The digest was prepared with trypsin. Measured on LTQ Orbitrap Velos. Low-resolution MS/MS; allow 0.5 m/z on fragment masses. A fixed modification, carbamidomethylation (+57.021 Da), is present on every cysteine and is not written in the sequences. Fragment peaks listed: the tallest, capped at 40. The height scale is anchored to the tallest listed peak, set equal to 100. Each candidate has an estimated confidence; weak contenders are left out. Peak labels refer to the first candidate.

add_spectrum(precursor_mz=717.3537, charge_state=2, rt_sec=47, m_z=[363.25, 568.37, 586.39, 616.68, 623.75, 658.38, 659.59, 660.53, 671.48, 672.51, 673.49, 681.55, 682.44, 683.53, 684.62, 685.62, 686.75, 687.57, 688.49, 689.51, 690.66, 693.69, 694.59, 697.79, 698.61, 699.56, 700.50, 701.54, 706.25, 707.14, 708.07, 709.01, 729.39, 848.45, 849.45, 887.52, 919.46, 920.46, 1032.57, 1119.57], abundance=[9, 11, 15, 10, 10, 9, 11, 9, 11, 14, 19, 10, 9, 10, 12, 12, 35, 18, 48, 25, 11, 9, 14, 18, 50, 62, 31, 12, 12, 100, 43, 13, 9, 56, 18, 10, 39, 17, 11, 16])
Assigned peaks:
y(3)	363.25
y(6)	688.49
y(7)	848.45
y(8)	919.46
y(9)	1032.57
y(10)	1119.57
b(6)	586.39
b(6)-H2O	568.37
b(7)-NH3	729.39
y(6) isotope	689.51
y(7) isotope	849.45
y(8) isotope	920.46
ID: NSLSLACPEVTSR
ID confidence: 0.99
Not ruled out: none in contention
Modifications: only the fixed ones
Elemental formula: C58H100N18O22S
Error: -3.6 ppm
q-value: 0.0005